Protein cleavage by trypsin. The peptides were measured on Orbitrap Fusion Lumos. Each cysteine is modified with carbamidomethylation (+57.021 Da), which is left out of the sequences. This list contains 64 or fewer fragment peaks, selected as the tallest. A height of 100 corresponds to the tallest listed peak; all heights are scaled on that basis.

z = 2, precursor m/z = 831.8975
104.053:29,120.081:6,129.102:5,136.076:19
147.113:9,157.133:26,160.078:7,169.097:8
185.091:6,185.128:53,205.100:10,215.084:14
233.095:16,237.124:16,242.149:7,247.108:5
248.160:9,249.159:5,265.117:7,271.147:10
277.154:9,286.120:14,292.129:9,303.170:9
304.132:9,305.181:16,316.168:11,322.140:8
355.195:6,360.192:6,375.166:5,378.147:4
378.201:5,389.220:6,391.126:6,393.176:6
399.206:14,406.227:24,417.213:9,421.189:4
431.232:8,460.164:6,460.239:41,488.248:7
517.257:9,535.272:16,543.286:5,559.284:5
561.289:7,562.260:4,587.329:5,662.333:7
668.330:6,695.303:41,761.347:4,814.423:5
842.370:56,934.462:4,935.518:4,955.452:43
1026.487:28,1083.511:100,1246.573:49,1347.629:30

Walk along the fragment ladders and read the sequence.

Precursor m/z 831.8975 at 2+ works out to 1661.780 Da neutral mass.

y series (read from the C-terminus; start 19.018, water plus a proton):
y1 147.113: +128.095 = K
y3 305.181: +158.068 = a gap, perhaps A + S, or G + T
y4 406.227: +101.046 = T
y5 535.272: +129.045 = E
y6 695.303: +160.031 = C(+57.02)
y7 842.370: +147.067 = F
y8 955.452: +113.082 = L/I
y9 1026.487: +71.035 = A
y10 1083.511: +57.024 = G
y11 1246.573: +163.062 = Y
y12 1347.629: +101.056 = T
Intact peptide (MH+) less the final y ion: 315.16 = a gap of unknown composition

b fragments, read from the N-terminus, starting with one proton (1.007):
b2 185.128: +184.121 = a gap, perhaps A + L/I
b3 316.168: +131.040 = M
b4 417.213: +101.045 = T

That gives <184.121>MTYGALFCET<158.068>K; these steps do not settle the rest. Any L could be I.

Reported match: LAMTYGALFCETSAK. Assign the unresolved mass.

184.121: LA, 184.121 by calculation
158.068: SA, 158.069 by calculation
Calculated mass 1661.779 Da; observed 1661.780 Da.

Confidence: very strong, 99%
Identified fragments: 1083.511 [y10], 842.370 [y7], 185.128 [b2], 1246.573 [y11], 955.452 [y8], 695.303 [y6], 1347.629 [y12], 104.053 [immonium M], 1026.487 [y9], 157.133 [a2], 406.227 [y4], 136.076 [immonium Y], 535.272 [y5], 233.095 [int MT], 305.181 [y3], 237.124 [int TY-CO], 286.120 [int AMT-H2O], 215.084 [int MT-H2O], 399.206 [b4-H2O], 316.168 [b3], 205.100 [int MT-CO], 292.129 [int YGA], 304.132 [int AMT], 517.257 [y5-H2O], 417.213 [b4], 147.113 [y1], 322.140 [int TYG], 265.117 [int TY], 242.149 [int GAL], 391.126 [int CET], 393.176 [int TYGA], 120.081 [immonium F], 389.220 [a4], 247.108 [int TY-H2O], 129.102 [y1-H2O], 421.189 [int LFC]